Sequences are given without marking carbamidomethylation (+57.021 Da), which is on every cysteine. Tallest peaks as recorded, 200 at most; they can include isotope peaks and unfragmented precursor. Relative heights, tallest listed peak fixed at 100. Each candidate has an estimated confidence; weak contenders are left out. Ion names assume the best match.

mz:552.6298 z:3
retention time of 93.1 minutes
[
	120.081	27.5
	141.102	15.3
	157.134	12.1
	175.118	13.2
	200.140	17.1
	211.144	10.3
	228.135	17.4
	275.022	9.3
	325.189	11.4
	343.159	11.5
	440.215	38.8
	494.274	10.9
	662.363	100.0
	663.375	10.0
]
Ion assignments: 175.118 = y1 +R, 494.274 = y4 +AFT, 662.363 = y6 +PA, 228.135 = b2 +NL, 343.159 = b3 +D, 200.140 = a2, 211.144 = int(PL), 325.189 = int(PLN), 440.215 = int(PLND), 120.081 = imm F
Best match: NLDVPLNDIPAAFTR
Match confidence: 0.90
Mods: none | Molecular formula: C74H118N20O23 | Precursor error: -0.2 ppm | Stretches of unproven order: N1-L2, V4-I9, P10-A11, A12-T14

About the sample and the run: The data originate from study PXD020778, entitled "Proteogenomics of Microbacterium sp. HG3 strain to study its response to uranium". Sample: Microbacterium sp. Sample conditions: strain: HG3. The digestion used trypsin. MS used: Q Exactive HF.